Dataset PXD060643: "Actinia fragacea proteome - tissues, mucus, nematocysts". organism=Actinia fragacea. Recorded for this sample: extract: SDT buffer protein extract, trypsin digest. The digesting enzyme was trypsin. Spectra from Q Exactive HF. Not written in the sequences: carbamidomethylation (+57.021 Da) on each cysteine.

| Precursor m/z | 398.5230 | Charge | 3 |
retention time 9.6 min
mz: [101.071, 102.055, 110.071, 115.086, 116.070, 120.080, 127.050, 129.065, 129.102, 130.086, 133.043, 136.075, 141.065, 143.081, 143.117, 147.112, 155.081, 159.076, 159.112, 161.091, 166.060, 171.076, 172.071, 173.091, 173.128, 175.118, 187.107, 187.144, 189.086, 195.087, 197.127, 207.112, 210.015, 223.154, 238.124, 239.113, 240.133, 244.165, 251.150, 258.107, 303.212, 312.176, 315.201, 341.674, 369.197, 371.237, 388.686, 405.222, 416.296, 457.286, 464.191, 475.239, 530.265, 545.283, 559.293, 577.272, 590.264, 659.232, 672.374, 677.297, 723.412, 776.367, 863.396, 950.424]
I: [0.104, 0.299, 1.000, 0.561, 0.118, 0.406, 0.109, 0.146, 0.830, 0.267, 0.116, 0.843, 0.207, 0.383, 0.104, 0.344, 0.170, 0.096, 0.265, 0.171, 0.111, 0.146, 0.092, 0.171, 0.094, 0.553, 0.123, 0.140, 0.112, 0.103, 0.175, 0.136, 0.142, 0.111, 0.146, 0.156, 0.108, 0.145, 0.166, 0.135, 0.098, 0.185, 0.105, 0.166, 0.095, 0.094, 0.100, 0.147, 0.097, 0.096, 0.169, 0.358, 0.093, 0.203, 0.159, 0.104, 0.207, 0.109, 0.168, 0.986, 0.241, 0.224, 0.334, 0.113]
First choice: AATSSVSDYHR (confidence 99%)
Molecular formula: C49H76N16O19 | Calculated mass: 1192.5473 Da | Matched intensity: 50% | Bonds covered: 9 of 10 | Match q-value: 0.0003 | From protein: Uncharacterized protein LOC116308183 (LOC116308183, A0A6P8J372) | Location: 302-312
Explained peaks:
110.071,imm H
115.086,a2+
136.075,imm Y
143.081,b2+
155.081,int AT-H2O
159.112,int SV-CO
161.091,int TS-CO
171.076,int TS-H2O
173.091,int AT
175.118,y1+
187.107,int SV
189.086,int TS
238.124,y3++
312.176,y2+
388.686,y6++
475.239,y3+
590.264,y4+
677.297,y5+
776.367,y6+
863.396,y7+
950.424,y8+